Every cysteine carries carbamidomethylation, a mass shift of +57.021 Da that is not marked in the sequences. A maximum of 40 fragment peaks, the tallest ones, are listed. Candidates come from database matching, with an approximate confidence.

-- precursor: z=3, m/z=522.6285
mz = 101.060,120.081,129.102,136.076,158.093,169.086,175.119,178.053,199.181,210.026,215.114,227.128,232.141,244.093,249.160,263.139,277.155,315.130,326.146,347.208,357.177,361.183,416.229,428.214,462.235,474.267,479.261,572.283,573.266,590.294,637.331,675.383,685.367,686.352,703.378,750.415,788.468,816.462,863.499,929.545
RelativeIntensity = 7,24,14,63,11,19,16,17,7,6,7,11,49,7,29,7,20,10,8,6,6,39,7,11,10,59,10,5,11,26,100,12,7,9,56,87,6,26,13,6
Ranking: {"KFADQLIIYLEGR": "99%"}
Modified residues: none
Chemical formula: C73H116N18O20
Cleavages seen: 10 of 12
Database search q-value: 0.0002
Residues the ladder does not order: K1-A3
Peak annotations: 637.33 (y5), 750.42 (y6), 136.08 (imm Y), 474.27 (y4), 703.38 (b6), 232.14 (y2), 361.18 (y3), 249.16 (int. IY-CO), 590.29 (b5), 816.46 (b7), 120.08 (imm F), 277.16 (int. IY), 175.12 (y1), 863.50 (y7), 675.38 (a6), 428.21 (int. ADQL), 573.27 (b5-NH3), 158.09 (y1-NH3), 462.24 (b4), 315.13 (int. ADQ), 686.35 (b6-NH3), 215.11 (y2-NH3), 685.37 (b6-H2O), 244.09 (int. DQ), 929.55 (b8), 788.47 (a7), 357.18 (int. DQL), 347.21 (b3), 572.28 (b5-H2O)

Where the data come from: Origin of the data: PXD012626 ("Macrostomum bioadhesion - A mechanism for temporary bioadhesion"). The sample material stems from Macrostomum lignano. Recorded for this sample: strain: DV1; material: tail tissue; extract: deglycosylated. The protein sample was treated with Lys-N for digestion. Which instrument and fragmentation? Q Exactive and HCD.